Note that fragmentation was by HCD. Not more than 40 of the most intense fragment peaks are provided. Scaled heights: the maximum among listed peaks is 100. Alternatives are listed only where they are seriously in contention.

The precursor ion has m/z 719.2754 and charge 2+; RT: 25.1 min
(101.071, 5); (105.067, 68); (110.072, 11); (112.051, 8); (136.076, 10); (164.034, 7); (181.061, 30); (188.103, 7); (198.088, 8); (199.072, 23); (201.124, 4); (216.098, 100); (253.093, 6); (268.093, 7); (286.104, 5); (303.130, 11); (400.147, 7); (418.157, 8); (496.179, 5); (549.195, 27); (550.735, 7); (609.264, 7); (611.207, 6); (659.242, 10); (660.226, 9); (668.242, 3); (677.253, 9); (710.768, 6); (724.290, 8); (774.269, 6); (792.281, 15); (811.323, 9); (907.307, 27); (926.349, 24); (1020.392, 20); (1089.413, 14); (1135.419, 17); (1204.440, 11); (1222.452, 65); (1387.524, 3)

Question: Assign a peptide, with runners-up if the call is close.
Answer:
#1 SQSDLDDQHDYD	confident, 99%

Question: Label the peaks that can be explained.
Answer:
549.195 → y4
677.253 → y5
792.281 → y6
907.307 → y7
1020.392 → y8
1135.419 → y9
1222.452 → y10
216.098 → b2
303.130 → b3
418.157 → b4
659.242 → y5-18
660.226 → y5-17
774.269 → y6-18
1204.440 → y10-18
198.088 → b2-18
199.072 → b2-17
286.104 → b3-17
400.147 → b4-18
188.103 → a2
710.768 → precursor-17^2
253.093 → internal HD
496.179 → internal DDQH
101.071 → immonium Q
110.072 → immonium H
136.076 → immonium Y

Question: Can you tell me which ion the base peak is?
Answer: The signal at m/z 216.098 is annotated b2: the first 2 residues (SQ), charge 1+.

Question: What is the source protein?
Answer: ARF GTPase-activating protein GIT1 (GIT1, Q9Y2X7), residues 373 to 384.

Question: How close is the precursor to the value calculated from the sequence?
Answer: The mass error is +2.4 ppm, as the calculated m/z is 719.2737.